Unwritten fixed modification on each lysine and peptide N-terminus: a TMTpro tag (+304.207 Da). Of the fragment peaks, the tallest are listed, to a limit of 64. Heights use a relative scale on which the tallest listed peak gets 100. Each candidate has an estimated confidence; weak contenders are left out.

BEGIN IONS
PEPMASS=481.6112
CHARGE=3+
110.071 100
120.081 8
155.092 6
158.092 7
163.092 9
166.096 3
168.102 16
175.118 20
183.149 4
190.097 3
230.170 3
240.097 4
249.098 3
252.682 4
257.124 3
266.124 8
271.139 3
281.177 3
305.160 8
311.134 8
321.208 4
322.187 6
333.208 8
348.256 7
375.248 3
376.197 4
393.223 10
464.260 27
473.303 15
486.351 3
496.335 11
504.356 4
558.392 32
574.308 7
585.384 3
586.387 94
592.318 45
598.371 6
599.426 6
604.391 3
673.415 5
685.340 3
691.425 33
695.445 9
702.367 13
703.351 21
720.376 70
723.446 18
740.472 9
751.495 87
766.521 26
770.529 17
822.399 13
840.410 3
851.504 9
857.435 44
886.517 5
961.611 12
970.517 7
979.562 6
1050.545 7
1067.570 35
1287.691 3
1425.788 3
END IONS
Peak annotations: y1 175.118 | y2 322.187 | y3 393.223 | y4 464.260 | y5 592.318 | y6 720.376 | y7 857.435 | y8 970.517 | y9 1067.570 | b2 473.303 | b3 586.387 | b4 723.446 | b5 851.504 | b6 979.562 | y1-NH3 158.092 | y2-NH3 305.160 | y3-NH3 376.197 | y6-NH3 703.351 | y7-NH3 840.410 | y9-NH3 1050.545 | a1 348.256 | a3 558.392 | internal-QQ 257.124 | internal-HQ 266.124 | internal-QAA 271.139 | Imm-H 110.071 | Imm-F 120.081
Possible peptides:
1) APLHQQAAFR - almost certain, 99%
Mods: only the fixed ones | Chemical formula: C59[13C]7H104N18[15N]2O16 | Calculated mass: 1441.8115 Da | Precursor mass error: +0.2 ppm | Bonds covered: 9 of 9 | Organism: Mus musculus | Observed mass: 1441.812 Da | Residues the ladder does not order: none

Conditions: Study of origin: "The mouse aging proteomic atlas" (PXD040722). The sample was obtained from Mus musculus. Sample details: strain: C57BL/6J; genotype: wild type; mixed in run: ages 6, 15, 24 and 30 months. Proteolytic enzyme: trypsin. Data were collected on Orbitrap Fusion Lumos.